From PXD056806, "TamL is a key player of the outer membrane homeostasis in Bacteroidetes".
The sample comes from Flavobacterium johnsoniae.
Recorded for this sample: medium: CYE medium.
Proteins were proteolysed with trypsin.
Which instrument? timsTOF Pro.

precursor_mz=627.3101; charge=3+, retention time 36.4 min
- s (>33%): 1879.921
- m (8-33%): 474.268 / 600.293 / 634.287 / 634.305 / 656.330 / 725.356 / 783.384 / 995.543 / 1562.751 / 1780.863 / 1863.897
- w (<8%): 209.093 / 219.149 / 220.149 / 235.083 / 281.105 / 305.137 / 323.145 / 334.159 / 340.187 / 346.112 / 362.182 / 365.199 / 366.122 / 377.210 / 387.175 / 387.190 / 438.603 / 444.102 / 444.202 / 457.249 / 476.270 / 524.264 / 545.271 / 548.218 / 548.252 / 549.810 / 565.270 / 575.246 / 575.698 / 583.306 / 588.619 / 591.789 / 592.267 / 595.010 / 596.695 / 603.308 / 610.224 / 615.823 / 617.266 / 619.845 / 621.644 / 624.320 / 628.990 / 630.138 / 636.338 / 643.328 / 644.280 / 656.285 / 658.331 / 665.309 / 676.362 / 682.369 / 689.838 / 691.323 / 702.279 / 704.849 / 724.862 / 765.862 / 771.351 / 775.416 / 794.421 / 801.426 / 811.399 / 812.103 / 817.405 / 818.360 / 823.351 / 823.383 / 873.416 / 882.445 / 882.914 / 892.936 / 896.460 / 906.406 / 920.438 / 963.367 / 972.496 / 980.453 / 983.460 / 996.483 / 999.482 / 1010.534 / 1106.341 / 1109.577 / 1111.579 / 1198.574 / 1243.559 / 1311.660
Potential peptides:
* VFANHLEALNHC(cam)PTTR - 99%
Mods: carbamidomethylation on C12; Explained intensity: 48%; Cleavages seen: 13 of 15
Interpreted peaks: 377.21 is y3 | 474.27 is y4 | 634.31 is y5 | 771.35 is y6 | 1198.57 is y10 | 1311.66 is y11 | 656.33 is y11++ | 724.86 is y12++ | 1562.75 is y13 | 817.41 is y14++ | 545.27 is y14+++ | 1780.86 is y15 | 682.37 is b6 | 811.40 is b7 | 882.45 is b8 | 995.54 is b9 | 1109.58 is b10 | 457.25 is y4-NH3 | 617.27 is y5-NH3 | 219.15 is a2 | 621.64 is prec-NH3+++ | 1879.92 is prec | 323.15 is internal ANH